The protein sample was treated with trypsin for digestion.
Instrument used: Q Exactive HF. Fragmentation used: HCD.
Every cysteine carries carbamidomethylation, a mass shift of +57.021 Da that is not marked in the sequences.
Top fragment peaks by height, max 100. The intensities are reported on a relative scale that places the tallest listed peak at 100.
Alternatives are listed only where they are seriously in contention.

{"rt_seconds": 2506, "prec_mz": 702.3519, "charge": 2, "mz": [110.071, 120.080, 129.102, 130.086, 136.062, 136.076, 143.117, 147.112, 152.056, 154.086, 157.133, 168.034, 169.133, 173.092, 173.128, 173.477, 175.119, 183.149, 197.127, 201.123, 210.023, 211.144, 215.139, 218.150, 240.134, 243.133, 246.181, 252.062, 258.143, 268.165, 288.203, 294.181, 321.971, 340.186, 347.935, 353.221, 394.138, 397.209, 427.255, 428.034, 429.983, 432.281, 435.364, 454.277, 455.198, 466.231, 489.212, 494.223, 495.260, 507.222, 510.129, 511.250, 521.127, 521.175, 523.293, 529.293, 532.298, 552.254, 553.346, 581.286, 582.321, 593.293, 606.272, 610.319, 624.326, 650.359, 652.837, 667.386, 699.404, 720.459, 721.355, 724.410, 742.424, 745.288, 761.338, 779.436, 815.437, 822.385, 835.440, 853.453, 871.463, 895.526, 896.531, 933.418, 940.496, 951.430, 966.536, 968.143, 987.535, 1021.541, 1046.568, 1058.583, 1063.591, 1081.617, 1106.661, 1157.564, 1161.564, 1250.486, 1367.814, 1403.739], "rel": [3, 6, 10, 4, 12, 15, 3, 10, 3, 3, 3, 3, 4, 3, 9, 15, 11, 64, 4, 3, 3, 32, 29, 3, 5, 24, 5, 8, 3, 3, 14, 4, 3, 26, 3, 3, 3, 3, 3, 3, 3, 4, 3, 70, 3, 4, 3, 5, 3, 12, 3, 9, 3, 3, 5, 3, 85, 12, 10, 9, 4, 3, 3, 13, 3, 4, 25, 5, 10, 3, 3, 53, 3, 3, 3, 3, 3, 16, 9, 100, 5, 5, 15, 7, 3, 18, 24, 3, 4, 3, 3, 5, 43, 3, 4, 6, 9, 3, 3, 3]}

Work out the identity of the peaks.
mz,ion
175.119,y1
288.203,y2
455.198,y3
552.254,y4
822.385,y7
951.430,y8
1161.564,y10
581.286,y10 2+
243.133,b2
340.186,b3
454.277,y4-H3PO4
553.346,y5-H3PO4
667.386,y6-H3PO4
724.410,y7-H3PO4
853.453,y8-H3PO4
933.418,y8-H2O
966.536,y9-H3PO4
1063.591,y10-H3PO4
532.298,y10-H3PO4 2+
215.139,a2
169.133,internal-VP-CO
183.149,internal-PI-CO
197.127,internal-VP
211.144,internal-PI
397.209,internal-PIEG
511.250,internal-PIEGN
610.319,internal-PIEGNV

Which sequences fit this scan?
LEPIEGNVPS[+79.9663]LR, probability 0.99

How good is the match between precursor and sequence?
m/z calculated: 702.3501. Resulting error: +2.5 ppm.

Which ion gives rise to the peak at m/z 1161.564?
The peak at m/z 1161.564 is y10: the last 10 residues (PIEGNVPSLR), charge 1+.